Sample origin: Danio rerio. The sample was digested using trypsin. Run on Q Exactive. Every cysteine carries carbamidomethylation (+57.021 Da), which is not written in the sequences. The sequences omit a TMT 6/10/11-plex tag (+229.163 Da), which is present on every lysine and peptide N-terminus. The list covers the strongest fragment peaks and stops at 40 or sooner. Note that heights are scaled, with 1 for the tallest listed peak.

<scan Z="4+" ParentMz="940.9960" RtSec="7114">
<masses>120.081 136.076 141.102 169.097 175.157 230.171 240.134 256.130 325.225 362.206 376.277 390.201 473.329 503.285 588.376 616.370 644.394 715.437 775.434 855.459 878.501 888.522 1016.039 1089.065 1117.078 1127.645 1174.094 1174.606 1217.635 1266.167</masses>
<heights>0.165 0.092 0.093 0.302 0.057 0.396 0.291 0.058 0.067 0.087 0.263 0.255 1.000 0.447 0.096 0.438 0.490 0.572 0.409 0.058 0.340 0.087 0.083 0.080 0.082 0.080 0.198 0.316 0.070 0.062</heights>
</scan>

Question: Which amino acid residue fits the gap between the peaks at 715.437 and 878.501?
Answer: The interval measures 163.064 and matches tyrosine (Y), residue mass 163.063.

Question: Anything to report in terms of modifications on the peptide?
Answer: No modification to report.

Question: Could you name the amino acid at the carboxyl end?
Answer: Lysine [K].

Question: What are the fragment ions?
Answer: 376.277 y1 +K; 473.329 y2 +P; 644.394 y4 +GN; 775.434 y5 +M; 888.522 y6 +I; 1127.645 y9 +PAA; 390.201 b1 +C; 503.285 b2 +L; 616.370 b3 +I; 715.437 b4 +V; 878.501 b5 +Y; 855.459 b11++; 1117.078 b16++; 1174.094 b17++ +N; 362.206 a1; 588.376 a3; 141.102 PA-CO internal; 169.097 PA internal; 240.134 PAA internal; 256.130 SPA internal; 120.081 imm(F); 136.076 imm(Y); 230.171 tag ion

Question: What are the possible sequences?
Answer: CLIVYPWTQRYFATFGNLSSPAAIMGNPK [99%]

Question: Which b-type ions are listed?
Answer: b1, b2, b3, b4, b5, b11, b16 and b17.